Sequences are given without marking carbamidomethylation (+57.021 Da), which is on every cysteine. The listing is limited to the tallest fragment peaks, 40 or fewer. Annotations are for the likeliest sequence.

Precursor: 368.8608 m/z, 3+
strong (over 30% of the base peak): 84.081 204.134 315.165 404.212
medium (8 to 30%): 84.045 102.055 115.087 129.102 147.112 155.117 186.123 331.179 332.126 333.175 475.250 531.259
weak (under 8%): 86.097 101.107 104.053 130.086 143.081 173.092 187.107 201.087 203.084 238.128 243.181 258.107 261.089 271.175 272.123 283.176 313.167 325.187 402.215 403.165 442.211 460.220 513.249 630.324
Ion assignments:
y1: 147.112
y2: 204.134
y3: 333.175
y4: 404.212
y5: 475.250
y5++: 238.128
b3: 331.179
b4: 460.220
b5: 531.259
b6: 630.324
y1-H2O: 129.102
y1-NH3: 130.086
y2-H2O: 186.123
y2-NH3: 187.107
y3-H2O: 315.165
b3-H2O: 313.167
b4-H2O: 442.211
b5-H2O: 513.249
a1: 101.107
int(AA-CO): 115.087
int(AA): 143.081
int(EA-CO): 173.092
int(EA): 201.087
int(AM): 203.084
int(AQ(deam)G): 258.107
int(ME): 261.089
int(AAQ(deam)): 272.123
int(AME): 332.126
int(AMEA): 403.165
E-H2O immonium: 84.045
K-NH3 immonium: 84.081
E immonium: 102.055
M immonium: 104.053
Best hit: KAMEAVAAQ(deam)GK
Probability: 0.99
Elemental formula: C46H81N13O16S | Calculated mass: 1103.5645 Da | Precursor mass error: -3.5 ppm | Intensity explained: 94% | Bond coverage: 8 of 10 | Observed mass: 1103.561 Da

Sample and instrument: organism=Homo sapiens. The study asks how PGAM1 activity is upregulated in tumour cells and shows that PKM2 acts as a histidine kinase that phosphorylates PGAM1 at H11, which requires prior Src-mediated Y119 phosphorylation. Conditions of this sample: strain: A549; material: cells; extract: PGAM1 immunoprecipitate, in-gel digest. Protease used: trypsin. Acquisition details: instrument Q Exactive HF, fragmentation HCD.